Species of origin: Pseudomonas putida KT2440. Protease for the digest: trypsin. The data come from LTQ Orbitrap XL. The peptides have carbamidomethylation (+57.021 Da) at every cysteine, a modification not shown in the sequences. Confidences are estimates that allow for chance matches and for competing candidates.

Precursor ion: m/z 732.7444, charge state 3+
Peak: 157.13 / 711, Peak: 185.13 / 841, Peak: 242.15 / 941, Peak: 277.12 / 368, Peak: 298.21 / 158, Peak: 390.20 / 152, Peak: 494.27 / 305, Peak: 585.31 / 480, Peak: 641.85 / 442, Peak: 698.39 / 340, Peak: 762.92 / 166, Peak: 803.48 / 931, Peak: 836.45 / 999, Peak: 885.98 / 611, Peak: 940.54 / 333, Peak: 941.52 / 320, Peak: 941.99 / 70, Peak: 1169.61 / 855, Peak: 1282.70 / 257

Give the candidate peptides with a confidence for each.
ALLQVFELLGGDHPLVGVYR - 0.99

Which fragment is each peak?
157.13 [a2], 185.13 [b2], 242.15 [internal-LQ], 277.12 [internal-FE], 298.21 [b3], 390.20 [internal-FEL], 494.27 [y4], 585.31 [y11²⁺], 641.85 [y12²⁺], 698.39 [y13²⁺], 762.92 [y14²⁺], 803.48 [y7], 836.45 [y15²⁺], 885.98 [y16²⁺], 940.54 [y8], 1169.61 [y11], 1282.70 [y12]